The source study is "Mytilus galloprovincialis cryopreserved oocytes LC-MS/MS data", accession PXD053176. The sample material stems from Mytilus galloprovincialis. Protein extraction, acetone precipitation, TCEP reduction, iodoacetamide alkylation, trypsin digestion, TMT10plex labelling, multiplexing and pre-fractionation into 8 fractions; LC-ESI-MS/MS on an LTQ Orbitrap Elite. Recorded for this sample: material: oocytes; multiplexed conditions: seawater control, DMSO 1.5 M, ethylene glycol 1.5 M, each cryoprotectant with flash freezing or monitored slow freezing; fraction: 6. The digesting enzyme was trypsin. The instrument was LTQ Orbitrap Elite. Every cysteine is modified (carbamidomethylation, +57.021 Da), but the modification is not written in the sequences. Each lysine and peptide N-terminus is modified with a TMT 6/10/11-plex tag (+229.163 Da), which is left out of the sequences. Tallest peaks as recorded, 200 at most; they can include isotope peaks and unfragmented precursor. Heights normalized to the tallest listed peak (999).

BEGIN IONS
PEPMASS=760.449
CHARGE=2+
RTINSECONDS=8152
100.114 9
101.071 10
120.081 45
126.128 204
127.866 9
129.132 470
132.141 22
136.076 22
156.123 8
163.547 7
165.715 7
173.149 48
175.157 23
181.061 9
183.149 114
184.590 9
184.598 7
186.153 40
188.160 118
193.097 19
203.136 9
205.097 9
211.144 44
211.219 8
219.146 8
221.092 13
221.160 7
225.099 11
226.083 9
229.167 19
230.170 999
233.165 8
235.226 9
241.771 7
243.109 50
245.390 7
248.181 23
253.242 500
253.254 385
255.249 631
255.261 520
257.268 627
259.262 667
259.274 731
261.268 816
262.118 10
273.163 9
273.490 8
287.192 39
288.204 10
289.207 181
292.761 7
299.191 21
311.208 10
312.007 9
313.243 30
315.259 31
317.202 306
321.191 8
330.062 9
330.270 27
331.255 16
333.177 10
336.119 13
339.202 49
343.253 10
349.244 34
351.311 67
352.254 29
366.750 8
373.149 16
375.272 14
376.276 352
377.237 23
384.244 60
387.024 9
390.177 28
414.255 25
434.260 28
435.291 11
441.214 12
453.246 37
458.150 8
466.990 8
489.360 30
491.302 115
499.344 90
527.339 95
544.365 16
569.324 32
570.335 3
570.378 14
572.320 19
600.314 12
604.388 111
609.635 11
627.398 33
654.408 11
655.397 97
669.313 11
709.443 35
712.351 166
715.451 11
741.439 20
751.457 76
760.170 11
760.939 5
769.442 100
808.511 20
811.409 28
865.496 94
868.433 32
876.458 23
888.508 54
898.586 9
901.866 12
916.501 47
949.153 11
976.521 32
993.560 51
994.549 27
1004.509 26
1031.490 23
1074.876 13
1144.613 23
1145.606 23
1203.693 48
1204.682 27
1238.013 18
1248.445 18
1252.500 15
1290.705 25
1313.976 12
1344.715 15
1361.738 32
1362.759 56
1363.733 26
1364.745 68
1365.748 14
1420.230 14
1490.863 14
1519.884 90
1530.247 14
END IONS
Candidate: SPIQNFLDK
Confidence: very strong
PTMs: only the fixed ones
Share of listed intensity explained: 34%
Source protein: Methylmalonyl-CoA epimerase, mitochondrial (MGAL_10B055884, A0A8B6GJD7)
Protein's organism: Mytilus galloprovincialis
Neutral mass: 1518.883 Da
Stretches of unproven order: none
Labelled peaks: 376.276 y1, 491.302 y2, 604.388 y3, 751.457 y4, 865.496 y5, 993.560 y6, 1203.693 y8, 317.202 b1, 414.255 b2, 527.339 b3, 655.397 b4, 769.442 b5, 916.501 b6, 1144.613 b8, 976.521 y6-NH3, 289.207 a1, 499.344 a3, 627.398 a4, 888.508 a6, 1519.884 precursor, 101.071 Q immonium, 120.081 F immonium, 230.170 cleaved tag, 126.128 tag reporter, 129.132 tag reporter, 1145.606 b8 M+1